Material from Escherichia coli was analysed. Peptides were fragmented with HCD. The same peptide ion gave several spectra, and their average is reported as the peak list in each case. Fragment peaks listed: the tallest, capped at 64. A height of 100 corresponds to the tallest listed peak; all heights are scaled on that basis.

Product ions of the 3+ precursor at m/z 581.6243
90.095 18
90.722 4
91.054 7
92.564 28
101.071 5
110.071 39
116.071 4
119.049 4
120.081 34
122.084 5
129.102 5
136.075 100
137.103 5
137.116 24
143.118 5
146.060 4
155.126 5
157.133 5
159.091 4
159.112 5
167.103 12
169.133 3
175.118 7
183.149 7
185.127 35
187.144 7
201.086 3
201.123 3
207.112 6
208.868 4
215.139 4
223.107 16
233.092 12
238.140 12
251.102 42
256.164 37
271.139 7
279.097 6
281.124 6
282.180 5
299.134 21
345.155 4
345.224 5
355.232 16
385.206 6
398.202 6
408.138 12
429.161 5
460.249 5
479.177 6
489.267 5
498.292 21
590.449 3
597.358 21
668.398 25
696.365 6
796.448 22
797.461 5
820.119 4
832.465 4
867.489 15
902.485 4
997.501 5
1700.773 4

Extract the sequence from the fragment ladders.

Since the precursor at m/z 581.6243 has charge 3+, its neutral mass is 1741.851 Da.

In the y series, reading runs from the C-terminus and begins at water plus a proton (19.018):
y1 185.127: +166.109 = R(+10.01)
y2 256.164: +71.037 = A
y3 385.206: +129.042 = E
y4 498.292: +113.086 = L/I
y5 597.358: +99.066 = V
y6 668.398: +71.040 = A
y7 796.448: +128.050 = Q
y8 867.489: +71.041 = A
Delta (MH+ - last y): 875.37 = a stretch of undetermined residues

b series, read from the N-terminus, beginning at a proton (1.007):
b2 279.097: +278.090 = a gap, perhaps D + Y, or F + M, or M + M(+15.99)
b3 408.138: +129.041 = E
b4 479.177: +71.039 = A

From b 479.177, y 867.489 and the neutral mass: 397.20 = a stretch of undetermined residues

These steps get as far as [278.090 Da]EA[397.20 Da]AQAVLEAR[+10.0083], leaving the gaps open. Read L as L or I.

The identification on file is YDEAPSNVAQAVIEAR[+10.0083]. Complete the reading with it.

YD weighs 278.090, for the gap of 278.090.
PSNV weighs 397.196, for the gap of 397.20.
The whole peptide comes to 1741.851 Da, against 1741.851 measured.

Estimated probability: 99%
Labelled peaks:
immonium Y	136.075
a2	251.102
y2	256.164
y1	185.127
y6	668.398
y7	796.448
y4	498.292
y5	597.358
int. PSN	299.134
y8	867.489
b3	408.138
int. AQA	271.139
int. PSNV	398.202
int. PSN-H2O	281.124
y3	385.206
b2	279.097
b4	479.177
immonium Q	101.071
y7 iso1	797.461
int. EA	201.086